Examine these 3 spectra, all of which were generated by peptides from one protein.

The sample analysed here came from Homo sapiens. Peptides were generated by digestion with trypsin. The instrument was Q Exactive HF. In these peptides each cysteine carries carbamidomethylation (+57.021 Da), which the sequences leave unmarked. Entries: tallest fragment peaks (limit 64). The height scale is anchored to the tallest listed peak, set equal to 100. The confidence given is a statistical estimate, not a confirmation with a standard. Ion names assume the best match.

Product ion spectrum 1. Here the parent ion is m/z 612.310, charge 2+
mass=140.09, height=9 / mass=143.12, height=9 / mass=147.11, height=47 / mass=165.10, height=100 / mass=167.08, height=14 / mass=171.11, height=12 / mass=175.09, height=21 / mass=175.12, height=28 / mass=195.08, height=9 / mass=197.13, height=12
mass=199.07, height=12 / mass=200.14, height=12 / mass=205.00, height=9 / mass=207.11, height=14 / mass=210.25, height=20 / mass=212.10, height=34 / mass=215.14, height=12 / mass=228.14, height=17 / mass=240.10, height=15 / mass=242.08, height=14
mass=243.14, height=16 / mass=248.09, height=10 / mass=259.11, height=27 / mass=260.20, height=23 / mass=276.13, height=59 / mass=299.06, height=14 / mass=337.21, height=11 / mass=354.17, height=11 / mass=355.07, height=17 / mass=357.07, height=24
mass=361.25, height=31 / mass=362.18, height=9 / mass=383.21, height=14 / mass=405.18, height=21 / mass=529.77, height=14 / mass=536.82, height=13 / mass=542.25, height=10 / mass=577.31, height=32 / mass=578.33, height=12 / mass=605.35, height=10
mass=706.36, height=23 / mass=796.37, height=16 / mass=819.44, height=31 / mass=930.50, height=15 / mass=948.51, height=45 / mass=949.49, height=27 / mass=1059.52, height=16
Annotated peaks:
147.11 → y1
259.11 → b2-NH3
260.20 → y2
276.13 → b2
361.25 → y3
405.18 → b3
529.77 → y9-H2O++
577.31 → y5
706.36 → y6
819.44 → y7
948.51 → y8
1059.52 → y9-NH3
Suggested sequence: FQELESETLK
Posterior probability: 0.99

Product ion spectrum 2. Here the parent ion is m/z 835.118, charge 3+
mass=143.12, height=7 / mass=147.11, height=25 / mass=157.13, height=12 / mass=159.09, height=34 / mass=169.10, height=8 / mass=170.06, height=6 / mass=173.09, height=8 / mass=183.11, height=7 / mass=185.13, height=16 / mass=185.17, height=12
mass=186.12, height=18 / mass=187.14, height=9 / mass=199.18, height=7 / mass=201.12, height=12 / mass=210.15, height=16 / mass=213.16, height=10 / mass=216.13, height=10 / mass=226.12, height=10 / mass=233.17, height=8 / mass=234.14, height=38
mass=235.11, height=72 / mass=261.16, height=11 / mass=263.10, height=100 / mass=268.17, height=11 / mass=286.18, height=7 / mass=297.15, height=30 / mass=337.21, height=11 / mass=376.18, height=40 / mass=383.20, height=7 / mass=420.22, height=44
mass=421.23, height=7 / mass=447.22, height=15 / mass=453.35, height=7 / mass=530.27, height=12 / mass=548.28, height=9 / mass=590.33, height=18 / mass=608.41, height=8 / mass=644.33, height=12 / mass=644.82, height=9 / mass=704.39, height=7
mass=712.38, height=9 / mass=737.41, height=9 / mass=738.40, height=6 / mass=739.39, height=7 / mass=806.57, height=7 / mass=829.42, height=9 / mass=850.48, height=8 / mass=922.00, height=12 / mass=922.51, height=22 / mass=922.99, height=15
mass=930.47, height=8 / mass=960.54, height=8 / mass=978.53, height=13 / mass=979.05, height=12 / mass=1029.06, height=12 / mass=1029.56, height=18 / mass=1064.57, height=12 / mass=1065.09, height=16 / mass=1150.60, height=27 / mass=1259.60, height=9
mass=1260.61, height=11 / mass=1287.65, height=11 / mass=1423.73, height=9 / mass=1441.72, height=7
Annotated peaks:
147.11 → y1
157.13 → internal-IA-CO
159.09 → immonium W
173.09 → internal-AT
183.11 → internal-LS-H2O
185.13 → internal-IA
186.12 → internal-GK
201.12 → internal-LS
216.13 → y2-H2O
233.17 → internal-FI-CO
234.14 → y2
235.11 → a2
261.16 → internal-FI
263.10 → b2
286.18 → internal-IAT
376.18 → b3
420.22 → y3
447.22 → b4
530.27 → b5-H2O
548.28 → b5
590.33 → y5
644.33 → y11++
737.41 → y6
829.42 → y15++
850.48 → y7
922.00 → y17++
978.53 → y18++
1029.06 → y19++
1029.56 → b10-NH3
1064.57 → y20++
1150.60 → y10
1287.65 → y11
Suggested sequence: DFIATLGKLSGLHGQDLFGIWSK
Posterior probability: 0.99

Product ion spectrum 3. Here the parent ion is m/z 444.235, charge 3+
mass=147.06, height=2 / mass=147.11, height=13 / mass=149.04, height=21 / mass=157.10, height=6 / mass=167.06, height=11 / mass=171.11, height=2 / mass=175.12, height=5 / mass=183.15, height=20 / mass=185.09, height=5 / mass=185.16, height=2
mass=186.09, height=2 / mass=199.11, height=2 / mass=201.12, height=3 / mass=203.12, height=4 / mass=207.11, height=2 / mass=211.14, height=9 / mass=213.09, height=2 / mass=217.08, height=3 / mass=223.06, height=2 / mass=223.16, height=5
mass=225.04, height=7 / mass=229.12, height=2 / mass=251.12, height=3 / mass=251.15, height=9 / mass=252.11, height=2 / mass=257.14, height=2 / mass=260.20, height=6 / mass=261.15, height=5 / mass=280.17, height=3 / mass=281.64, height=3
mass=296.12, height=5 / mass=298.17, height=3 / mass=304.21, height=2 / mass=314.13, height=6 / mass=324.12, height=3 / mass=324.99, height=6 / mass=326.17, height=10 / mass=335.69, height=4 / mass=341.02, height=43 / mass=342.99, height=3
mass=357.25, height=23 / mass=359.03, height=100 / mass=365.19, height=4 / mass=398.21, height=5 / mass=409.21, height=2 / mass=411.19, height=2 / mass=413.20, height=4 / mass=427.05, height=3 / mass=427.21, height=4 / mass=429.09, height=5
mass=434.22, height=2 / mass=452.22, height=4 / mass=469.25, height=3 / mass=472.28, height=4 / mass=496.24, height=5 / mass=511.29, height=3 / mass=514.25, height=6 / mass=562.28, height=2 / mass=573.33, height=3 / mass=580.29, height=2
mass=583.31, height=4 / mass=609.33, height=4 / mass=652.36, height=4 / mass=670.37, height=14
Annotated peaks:
147.11 → y1
157.10 → a2
185.09 → b2
260.20 → y2
280.17 → b3-H2O
296.12 → internal-PTD-H2O
298.17 → b3
314.13 → internal-PTD
326.17 → internal-PID
335.69 → y6++
357.25 → y3
411.19 → internal-PTDP
413.20 → b4
472.28 → y4
496.24 → b5-H2O
514.25 → b5
573.33 → y5
652.36 → y6-H2O
670.37 → y6
Suggested sequence: SPIDTFPTDPIK
Posterior probability: 0.99

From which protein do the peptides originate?
Prostatic acid phosphatase (ACP3, P15309).

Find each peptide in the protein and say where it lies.
SPIDTFPTDPIK (48-59), FQELESETLK (164-173), DFIATLGKLSGLHGQDLFGIWSK (186-208).

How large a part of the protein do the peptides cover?
A total of 45 of 386 residues (12%).